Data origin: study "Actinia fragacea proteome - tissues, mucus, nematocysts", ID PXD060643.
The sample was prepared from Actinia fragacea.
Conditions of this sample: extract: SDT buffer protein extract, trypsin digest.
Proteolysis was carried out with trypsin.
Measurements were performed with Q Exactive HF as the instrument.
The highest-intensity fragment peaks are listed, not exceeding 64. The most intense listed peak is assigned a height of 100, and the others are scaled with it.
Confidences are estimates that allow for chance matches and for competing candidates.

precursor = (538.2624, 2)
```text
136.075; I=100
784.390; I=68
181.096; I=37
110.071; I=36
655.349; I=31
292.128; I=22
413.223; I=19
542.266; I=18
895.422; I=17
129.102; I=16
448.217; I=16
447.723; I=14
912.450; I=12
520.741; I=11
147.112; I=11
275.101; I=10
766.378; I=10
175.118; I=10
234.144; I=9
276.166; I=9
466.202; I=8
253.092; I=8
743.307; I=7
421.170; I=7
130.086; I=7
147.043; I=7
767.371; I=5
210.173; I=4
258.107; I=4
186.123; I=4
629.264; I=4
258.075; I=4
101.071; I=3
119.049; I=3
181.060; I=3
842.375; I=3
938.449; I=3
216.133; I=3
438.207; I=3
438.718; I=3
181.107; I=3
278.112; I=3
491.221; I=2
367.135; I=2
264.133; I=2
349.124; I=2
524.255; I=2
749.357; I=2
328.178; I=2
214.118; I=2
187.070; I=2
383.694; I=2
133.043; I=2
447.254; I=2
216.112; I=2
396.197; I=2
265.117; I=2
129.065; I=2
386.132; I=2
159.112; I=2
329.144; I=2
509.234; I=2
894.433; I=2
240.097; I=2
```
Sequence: YQELEHTR 0.99
PTMs: none
Matched intensity: 69%
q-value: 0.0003
From protein: Rootletin-like isoform X1 (LOC116290534, A0A6P8HCS5)
Residues: 451-458
Fragment ions:
- immonium Q, 101.071
- immonium H, 110.071
- immonium Y, 136.075
- y1, 175.118
- internal QE-18, 240.097
- internal QE, 258.107
- a2, 264.133
- b2-17, 275.101
- y2, 276.166
- b2, 292.128
- y5(2+), 328.178
- y6-18(2+), 383.694
- y3-17, 396.197
- y3, 413.223
- b3, 421.170
- y7-18(2+), 447.723
- y7-17(2+), 448.217
- internal ELEH, 509.234
- y4-18, 524.255
- y4, 542.266
- y5, 655.349
- y6-18, 766.378
- y6-17, 767.371
- y6, 784.390
- y7-18, 894.433
- y7-17, 895.422
- y7, 912.450